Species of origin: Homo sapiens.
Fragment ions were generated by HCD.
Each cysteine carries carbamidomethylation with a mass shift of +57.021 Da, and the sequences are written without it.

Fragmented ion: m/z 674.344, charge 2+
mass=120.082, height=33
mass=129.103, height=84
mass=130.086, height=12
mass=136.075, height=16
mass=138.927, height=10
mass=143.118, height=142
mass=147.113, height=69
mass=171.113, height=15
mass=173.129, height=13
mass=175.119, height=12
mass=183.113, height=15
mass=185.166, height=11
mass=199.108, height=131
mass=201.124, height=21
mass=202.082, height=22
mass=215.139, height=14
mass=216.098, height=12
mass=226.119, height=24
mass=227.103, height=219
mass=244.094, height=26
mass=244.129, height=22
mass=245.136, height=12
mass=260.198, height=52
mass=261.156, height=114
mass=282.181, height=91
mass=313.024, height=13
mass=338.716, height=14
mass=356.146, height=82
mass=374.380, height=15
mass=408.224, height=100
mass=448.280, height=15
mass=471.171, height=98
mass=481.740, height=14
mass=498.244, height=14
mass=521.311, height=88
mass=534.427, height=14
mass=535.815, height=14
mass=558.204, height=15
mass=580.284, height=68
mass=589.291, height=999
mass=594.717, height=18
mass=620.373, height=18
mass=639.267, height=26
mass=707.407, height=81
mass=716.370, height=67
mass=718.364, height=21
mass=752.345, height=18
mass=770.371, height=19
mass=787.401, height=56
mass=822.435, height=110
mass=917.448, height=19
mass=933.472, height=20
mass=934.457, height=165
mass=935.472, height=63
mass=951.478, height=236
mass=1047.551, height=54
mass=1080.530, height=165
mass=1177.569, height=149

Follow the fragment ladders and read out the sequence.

With m/z 674.344 and charge 2+, the precursor has a neutral mass of 1346.673 Da.

y series, C-terminal end first, starting from the mass of water plus a proton (19.018):
y1 147.113: +128.095 = K
y2 261.156: +114.043 = N
y3 408.224: +147.068 = F
y4 521.311: +113.087 = L/I
y5 620.373: +99.062 = V
y6 707.407: +87.034 = S
y7 822.435: +115.028 = D
y8 951.478: +129.043 = E
y9 1080.530: +129.052 = E
y10 1177.569: +97.039 = P
Beyond the last y ion, up to the whole peptide (MH+): 170.11 = a gap that may be A + V, or G + L/I (this step gives no order)

From these steps alone: <170.11>PEEDSVLFNK. Read L as L or I.

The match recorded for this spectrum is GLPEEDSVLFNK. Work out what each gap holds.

GL weighs 170.106, for the gap of 170.11.
Total: 1346.672 Da calculated, 1346.673 Da from the precursor.

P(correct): 99%
Interpreted peaks:
- y10++, 589.29
- y8, 951.48
- int PE, 227.10
- y9, 1080.53
- y8-NH3, 934.46
- y10, 1177.57
- a2, 143.12
- int PE-CO, 199.11
- y2, 261.16
- y7, 822.44
- y3, 408.22
- int PEED, 471.17
- y4, 521.31
- y1-H2O, 129.10
- int PEE, 356.15
- y6, 707.41
- y1, 147.11
- y10-H2O++, 580.28
- immonium F, 120.08
- y2-NH3, 244.13
- y8-H2O, 933.47
- y5, 620.37
- int PEEDS, 558.20
- b2, 171.11
- y1-NH3, 130.09